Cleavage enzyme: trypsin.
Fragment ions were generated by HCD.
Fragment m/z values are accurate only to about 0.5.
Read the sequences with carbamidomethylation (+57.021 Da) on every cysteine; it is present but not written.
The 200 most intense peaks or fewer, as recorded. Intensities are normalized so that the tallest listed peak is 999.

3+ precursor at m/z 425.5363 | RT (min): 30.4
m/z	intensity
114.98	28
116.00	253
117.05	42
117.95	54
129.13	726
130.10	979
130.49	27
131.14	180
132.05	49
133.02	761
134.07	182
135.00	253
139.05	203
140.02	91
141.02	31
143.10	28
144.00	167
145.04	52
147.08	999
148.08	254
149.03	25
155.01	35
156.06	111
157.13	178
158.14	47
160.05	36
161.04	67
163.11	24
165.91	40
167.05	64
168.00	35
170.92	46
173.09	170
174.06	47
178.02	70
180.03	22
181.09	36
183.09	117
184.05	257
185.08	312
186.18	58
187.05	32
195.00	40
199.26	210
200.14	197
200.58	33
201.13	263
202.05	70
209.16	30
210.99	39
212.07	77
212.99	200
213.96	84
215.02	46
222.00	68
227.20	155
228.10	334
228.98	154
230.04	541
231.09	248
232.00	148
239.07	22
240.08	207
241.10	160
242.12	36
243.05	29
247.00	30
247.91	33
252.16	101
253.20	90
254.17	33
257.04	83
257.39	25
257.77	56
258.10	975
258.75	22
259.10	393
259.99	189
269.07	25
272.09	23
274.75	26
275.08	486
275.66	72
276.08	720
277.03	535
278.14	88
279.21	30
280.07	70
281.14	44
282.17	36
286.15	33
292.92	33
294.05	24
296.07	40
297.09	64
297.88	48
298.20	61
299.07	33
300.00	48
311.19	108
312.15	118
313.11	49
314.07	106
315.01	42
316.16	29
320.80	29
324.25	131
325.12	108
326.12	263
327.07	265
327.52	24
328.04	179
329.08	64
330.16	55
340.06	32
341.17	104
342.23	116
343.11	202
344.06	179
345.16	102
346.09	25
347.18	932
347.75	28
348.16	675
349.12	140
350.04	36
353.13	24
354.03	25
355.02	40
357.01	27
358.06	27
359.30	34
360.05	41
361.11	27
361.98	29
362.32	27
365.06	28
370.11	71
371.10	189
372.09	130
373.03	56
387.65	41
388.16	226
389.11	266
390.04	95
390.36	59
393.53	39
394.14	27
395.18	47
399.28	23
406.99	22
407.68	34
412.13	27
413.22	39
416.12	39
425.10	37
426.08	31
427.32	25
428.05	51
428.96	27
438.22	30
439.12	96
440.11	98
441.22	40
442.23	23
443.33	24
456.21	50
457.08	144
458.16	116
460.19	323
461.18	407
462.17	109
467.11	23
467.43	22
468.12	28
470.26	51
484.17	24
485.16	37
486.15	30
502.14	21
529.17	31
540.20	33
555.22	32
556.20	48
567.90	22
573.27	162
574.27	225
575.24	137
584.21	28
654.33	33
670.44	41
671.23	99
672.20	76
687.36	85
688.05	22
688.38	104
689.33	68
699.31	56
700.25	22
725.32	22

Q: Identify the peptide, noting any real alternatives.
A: EEPMNVDLAEK (90%)

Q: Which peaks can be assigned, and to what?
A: 129.13 -> y1-18, 130.10 -> y1-17 or b2^2+, 147.08 -> y1, 276.08 -> y2, 347.18 -> y3, 460.19 -> y4 or y8^2+, 573.27 -> y10^2+

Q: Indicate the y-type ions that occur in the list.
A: y1, y2, y3 and y10.